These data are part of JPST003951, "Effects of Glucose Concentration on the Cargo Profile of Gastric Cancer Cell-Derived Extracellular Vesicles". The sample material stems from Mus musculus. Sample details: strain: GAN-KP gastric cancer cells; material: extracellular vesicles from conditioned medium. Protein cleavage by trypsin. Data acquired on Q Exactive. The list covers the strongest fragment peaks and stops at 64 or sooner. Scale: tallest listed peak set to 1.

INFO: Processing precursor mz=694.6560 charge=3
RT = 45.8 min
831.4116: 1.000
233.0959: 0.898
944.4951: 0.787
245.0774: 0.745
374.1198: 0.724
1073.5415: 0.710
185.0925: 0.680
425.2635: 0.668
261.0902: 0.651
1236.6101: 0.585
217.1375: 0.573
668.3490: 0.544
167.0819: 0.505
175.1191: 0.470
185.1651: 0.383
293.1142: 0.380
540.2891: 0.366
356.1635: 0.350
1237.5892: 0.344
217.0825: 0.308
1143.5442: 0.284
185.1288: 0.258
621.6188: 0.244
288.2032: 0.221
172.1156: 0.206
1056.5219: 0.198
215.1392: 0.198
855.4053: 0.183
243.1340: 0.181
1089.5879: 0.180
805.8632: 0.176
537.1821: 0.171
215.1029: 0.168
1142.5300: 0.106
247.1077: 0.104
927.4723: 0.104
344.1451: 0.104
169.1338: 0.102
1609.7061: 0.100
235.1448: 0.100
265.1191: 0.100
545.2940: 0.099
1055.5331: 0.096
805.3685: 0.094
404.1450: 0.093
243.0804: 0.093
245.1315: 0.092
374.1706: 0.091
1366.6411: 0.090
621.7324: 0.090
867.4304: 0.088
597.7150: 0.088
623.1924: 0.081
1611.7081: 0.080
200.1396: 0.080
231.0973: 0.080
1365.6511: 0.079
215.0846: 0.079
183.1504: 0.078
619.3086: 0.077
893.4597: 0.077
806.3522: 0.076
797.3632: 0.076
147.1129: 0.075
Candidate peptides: {"EMLVDEEYELYQDHLR": "99%"}
Mods: none
Calculated monoisotopic mass: 2080.9412 Da
Intensity explained: 70%
Protein's organism: Mus musculus
Precursor neutral mass: 2080.946 Da
Order not fixed by the main ion series: E1-M2, D5-E6
Marked peaks:
831.4116: 1.000 <y_6>
233.0959: 0.898 <a_2>
944.4951: 0.787 <y_7>
245.0774: 0.745 <internal-DE>
374.1198: 0.724 <internal-DEE>
1073.5415: 0.710 <y_8>
185.0925: 0.680 <unknown>
425.2635: 0.668 <y_3>
261.0902: 0.651 <b_2>
1236.6101: 0.585 <y_9>
217.1375: 0.573 <internal-ML-CO>
668.3490: 0.544 <y_5>
167.0819: 0.505 <unknown>
175.1191: 0.470 <y_1>
185.1651: 0.383 <unknown>
293.1142: 0.380 <internal-EY>
540.2891: 0.366 <y_4>
356.1635: 0.350 <b_3-H2O>
1237.5892: 0.344 <unknown>
217.0825: 0.308 <internal-DE-CO>
1143.5442: 0.284 <unknown>
185.1288: 0.258 <unknown>
621.6188: 0.244 <unknown>
288.2032: 0.221 <y_2>
172.1156: 0.206 <unknown>
1056.5219: 0.198 <y_8-NH3>
215.1392: 0.198 <internal-EL-CO>
855.4053: 0.183 <unknown>
243.1340: 0.181 <internal-EL>
1089.5879: 0.180 <unknown>
805.8632: 0.176 <y_12++ 13C>
537.1821: 0.171 <internal-DEEY>
215.1029: 0.168 <internal-VD>
1142.5300: 0.106 <unknown>
247.1077: 0.104 <unknown>
927.4723: 0.104 <y_7-NH3>
344.1451: 0.104 <internal-VDE>
169.1338: 0.102 <unknown>
1609.7061: 0.100 <y_12>
235.1448: 0.100 <unknown>
265.1191: 0.100 <internal-EY-CO>
545.2940: 0.099 <unknown>
1055.5331: 0.096 <y_8-H2O>
805.3685: 0.094 <y_12++>
404.1450: 0.093 <unknown>
243.0804: 0.093 <b_2-H2O>
245.1315: 0.092 <internal-ML>
374.1706: 0.091 <b_3>
1366.6411: 0.090 <unknown>
621.7324: 0.090 <unknown>
867.4304: 0.088 <unknown>
597.7150: 0.088 <unknown>
623.1924: 0.081 <unknown>
1611.7081: 0.080 <unknown>
200.1396: 0.080 <unknown>
231.0973: 0.080 <unknown>
1365.6511: 0.079 <y_10>
215.0846: 0.079 <unknown>
183.1504: 0.078 <unknown>
619.3086: 0.077 <unknown>
893.4597: 0.077 <unknown>
806.3522: 0.076 <unknown>
797.3632: 0.076 <unknown>
147.1129: 0.075 <unknown>